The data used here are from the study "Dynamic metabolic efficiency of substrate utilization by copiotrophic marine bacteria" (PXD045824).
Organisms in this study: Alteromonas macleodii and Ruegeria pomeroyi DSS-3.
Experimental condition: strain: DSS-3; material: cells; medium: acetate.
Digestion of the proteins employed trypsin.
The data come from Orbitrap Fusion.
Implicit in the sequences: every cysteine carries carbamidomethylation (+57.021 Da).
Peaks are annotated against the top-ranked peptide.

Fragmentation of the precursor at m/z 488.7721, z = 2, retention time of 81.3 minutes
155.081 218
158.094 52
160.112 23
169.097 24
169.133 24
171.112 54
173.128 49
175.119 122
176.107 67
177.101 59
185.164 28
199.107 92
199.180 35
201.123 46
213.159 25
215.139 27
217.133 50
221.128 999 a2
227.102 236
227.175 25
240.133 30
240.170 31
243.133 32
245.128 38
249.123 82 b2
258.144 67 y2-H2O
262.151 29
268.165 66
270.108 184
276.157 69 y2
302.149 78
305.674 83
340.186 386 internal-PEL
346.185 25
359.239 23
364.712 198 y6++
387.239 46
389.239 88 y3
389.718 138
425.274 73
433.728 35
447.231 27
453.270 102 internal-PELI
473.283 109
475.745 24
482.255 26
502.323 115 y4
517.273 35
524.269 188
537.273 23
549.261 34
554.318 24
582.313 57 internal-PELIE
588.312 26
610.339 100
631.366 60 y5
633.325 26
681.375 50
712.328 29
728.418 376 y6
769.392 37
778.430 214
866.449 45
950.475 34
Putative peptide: TFPELIEK
Estimated confidence: low, 50%
Other possibilities: TFPELLEK (low, 50%)
The I/L forms fit the peaks equally well.
Precursor neutral mass: 975.530 Da
Likely also present: FPGLPGDPAHNLAR (3+, m/z 487.92): y1 (175.12); b2 (245.13); b3 (302.15); y3 (359.24); y4 (473.28); y5 (610.34); y6 (681.38); y7 (778.43); y9 (950.48)